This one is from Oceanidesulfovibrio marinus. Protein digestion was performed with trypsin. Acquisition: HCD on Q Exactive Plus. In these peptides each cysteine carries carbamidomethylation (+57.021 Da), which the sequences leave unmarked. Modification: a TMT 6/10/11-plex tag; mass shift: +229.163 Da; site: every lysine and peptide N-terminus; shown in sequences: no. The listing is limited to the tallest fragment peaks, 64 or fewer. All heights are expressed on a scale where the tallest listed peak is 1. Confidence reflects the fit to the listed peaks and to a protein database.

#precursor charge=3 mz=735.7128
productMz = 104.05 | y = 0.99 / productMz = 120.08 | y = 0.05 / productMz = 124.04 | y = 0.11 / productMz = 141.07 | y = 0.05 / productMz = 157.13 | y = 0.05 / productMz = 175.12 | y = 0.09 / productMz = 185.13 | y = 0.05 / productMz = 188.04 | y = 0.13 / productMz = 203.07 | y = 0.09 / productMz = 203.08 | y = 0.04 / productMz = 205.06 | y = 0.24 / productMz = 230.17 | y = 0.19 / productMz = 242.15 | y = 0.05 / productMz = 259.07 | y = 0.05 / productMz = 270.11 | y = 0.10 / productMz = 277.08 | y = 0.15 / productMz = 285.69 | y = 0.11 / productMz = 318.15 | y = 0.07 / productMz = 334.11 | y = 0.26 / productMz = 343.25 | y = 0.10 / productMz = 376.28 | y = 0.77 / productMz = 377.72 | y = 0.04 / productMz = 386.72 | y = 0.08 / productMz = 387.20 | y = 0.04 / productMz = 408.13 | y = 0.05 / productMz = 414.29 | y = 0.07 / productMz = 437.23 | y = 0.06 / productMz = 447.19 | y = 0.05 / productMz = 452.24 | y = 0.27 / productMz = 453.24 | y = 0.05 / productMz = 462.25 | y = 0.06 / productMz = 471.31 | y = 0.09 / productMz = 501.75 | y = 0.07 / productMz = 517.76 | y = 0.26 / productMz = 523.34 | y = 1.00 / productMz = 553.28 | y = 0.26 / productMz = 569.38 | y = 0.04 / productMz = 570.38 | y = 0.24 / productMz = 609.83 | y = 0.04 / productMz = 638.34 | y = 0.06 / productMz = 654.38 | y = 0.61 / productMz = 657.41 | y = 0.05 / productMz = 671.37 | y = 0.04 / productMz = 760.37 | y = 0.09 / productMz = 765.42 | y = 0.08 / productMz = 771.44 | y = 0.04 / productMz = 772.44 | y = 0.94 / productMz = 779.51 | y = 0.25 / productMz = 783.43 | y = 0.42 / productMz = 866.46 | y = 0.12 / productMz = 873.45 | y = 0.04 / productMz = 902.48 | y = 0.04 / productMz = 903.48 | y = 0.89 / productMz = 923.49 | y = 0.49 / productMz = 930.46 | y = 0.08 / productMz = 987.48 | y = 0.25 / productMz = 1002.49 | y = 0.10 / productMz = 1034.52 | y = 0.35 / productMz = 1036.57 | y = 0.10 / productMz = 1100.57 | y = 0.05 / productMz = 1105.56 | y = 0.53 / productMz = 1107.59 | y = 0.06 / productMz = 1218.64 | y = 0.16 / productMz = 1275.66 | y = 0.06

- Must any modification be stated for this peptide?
  Yes, the peptide bears oxidation on M12.

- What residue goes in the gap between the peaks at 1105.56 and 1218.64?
  The gap equals 113.08 and corresponds to leucine or isoleucine (L/I), which has a residue mass of 113.08.

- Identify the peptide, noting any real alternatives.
  IAGVSDMMALGM[Oxidation]EMFK
Certainty: high

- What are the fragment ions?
    376.28 y1
  523.34 y2
  654.38 y3
  783.43 y4
  930.46 y5
  987.48 y6
  1100.57 y7
  343.25 b1
  414.29 b2
  471.31 b3
  570.38 b4
  657.41 b5
  772.44 b6
  903.48 b7
  1034.52 b8
  1105.56 b9
  1218.64 b10
  1275.66 b11
  765.42 y4-H2O
  866.46 y5-CH4SO
  923.49 y6-CH4SO
  1036.57 y7-CH4SO
  157.13 internal AL-CO
  185.13 internal AL
  203.07 internal SD
  203.08 internal MA
  205.06 internal GM[Oxidation]
  242.15 internal ALG
  259.07 internal M[Oxidation]E-H2O
  277.08 internal M[Oxidation]E
  318.15 internal LGM[Oxidation]
  334.11 internal SDM
  408.13 internal M[Oxidation]EM
  447.19 internal LGM[Oxidation]E
  104.05 imm. M
  120.08 imm. F
  230.17 intact tag

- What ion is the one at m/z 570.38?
  m/z 570.38 represents b4, namely the first 4 residues (IAGV), charge 1+.